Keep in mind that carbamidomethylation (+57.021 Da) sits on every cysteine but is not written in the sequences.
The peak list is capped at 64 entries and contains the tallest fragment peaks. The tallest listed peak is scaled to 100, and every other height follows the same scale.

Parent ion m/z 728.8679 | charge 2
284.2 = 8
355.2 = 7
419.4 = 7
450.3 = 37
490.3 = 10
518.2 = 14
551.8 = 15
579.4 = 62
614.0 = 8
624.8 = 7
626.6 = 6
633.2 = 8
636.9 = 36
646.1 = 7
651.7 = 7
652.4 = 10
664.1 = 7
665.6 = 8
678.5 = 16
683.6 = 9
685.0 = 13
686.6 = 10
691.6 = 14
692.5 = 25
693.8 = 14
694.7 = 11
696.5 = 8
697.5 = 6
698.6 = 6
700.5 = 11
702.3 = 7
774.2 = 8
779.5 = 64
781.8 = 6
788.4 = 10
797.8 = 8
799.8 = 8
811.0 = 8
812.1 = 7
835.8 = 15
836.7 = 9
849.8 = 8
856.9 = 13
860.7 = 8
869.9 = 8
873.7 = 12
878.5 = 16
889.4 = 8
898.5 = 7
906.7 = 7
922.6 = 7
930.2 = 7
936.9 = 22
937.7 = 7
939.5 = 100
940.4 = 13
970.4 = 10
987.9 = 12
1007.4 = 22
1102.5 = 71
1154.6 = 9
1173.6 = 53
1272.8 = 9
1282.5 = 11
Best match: LAVAYCSLEFQR (99%)
PTMs: only the fixed ones
Elemental formula: C65H101N17O19S
Intensity explained: 61%
Bonds covered: 10 of 11
Protein: Dynein axonemal intermediate chain 2 (DNAI2, F1NQ70)
Protein's organism: Gallus gallus
Precursor neutral mass: 1455.721 Da
Stretches of unproven order: L1-A2
Ion assignments:
  939.5 y7
  1102.5 y8
  779.5 y6
  579.4 y4
  1173.6 y9
  450.3 y3
  636.9 y10²⁺
  692.5 y5
  1007.4 b9
  678.5 b6
  878.5 b8
  551.8 y8²⁺
  518.2 b5
  940.4 y7 13C
  1282.5 b11
  490.3 a5
  1272.8 y10
  1154.6 b10
  284.2 b3
  922.6 y7-NH3
  355.2 b4

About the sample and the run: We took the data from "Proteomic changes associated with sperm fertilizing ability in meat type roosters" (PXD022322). Sample source (organism): Gallus gallus. The sample: material: spermatozoa. Digestion was done with trypsin. Note that the instrument was LTQ Orbitrap Velos. The fragment scans are low resolution (about ±0.5 m/z).